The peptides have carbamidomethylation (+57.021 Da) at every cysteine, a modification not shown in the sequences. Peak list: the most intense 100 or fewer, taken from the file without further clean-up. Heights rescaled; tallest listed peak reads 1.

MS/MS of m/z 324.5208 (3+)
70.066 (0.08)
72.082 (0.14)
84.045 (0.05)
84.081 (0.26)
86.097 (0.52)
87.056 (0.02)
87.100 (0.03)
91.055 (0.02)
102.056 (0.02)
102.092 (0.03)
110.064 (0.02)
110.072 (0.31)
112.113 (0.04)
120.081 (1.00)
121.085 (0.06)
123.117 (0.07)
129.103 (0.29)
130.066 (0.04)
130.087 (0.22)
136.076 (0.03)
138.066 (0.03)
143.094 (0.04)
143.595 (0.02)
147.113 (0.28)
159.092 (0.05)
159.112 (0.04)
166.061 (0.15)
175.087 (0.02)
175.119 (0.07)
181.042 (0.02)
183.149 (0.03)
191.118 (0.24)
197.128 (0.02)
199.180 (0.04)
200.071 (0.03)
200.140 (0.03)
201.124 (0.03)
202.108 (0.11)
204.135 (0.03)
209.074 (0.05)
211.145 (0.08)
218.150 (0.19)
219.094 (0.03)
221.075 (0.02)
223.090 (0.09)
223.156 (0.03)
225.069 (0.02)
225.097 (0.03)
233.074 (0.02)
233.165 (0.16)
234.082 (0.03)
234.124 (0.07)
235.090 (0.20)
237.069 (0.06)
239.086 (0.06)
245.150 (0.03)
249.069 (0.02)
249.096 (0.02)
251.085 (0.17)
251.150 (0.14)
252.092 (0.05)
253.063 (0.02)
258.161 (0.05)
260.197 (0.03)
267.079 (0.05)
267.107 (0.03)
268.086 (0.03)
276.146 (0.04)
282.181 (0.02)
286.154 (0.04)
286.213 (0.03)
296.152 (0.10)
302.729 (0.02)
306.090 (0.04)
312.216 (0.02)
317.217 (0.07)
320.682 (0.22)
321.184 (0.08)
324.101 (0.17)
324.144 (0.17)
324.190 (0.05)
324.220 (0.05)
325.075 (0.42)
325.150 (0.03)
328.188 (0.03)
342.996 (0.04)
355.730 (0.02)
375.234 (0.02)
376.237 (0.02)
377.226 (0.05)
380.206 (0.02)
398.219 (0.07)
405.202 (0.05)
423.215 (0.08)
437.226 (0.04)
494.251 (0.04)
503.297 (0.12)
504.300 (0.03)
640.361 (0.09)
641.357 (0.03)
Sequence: AFIHWVAK
Chance of being right: 99%
Mods: none; Formula: C49H70N12O9; Calculated monoisotopic mass: 970.5389 Da; Explained intensity: 59%; Bonds covered: 6 of 7; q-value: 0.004; Observed mass: 970.541 Da; Stretches of unproven order: A1-F2
Marked peaks: 147.113 y1, 218.150 y2, 317.217 y3, 159.112 y3(2+), 503.297 y4, 640.361 y5, 320.682 y5(2+), 377.226 y6(2+), 129.103 y1-18, 130.087 y1-17, 200.140 y2-18, 201.124 y2-17, 191.118 a2, 223.156 internal IH-28, 251.150 internal IH, 258.161 internal WV-28, 286.154 internal WV, 296.152 internal HW-28, 324.144 internal HW, 398.219 internal FIH, 423.215 internal HWV, 437.226 internal IHW, 494.251 internal HWVA, 72.082 imm(V), 84.081 imm(K-17), 86.097 imm(L/I), 110.072 imm(H), 120.081 imm(F), 159.092 imm(W), 87.100 imm(L/I)+i, 121.085 imm(F)+i, 321.184 y5(2+)+i, 504.300 y4+i

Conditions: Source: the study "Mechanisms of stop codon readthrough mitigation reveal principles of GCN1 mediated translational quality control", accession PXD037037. Organisms in this study: Caenorhabditis elegans and Homo sapiens. For digestion, trypsin was used. Fragmentation by HCD; spectra measured on Q Exactive HF.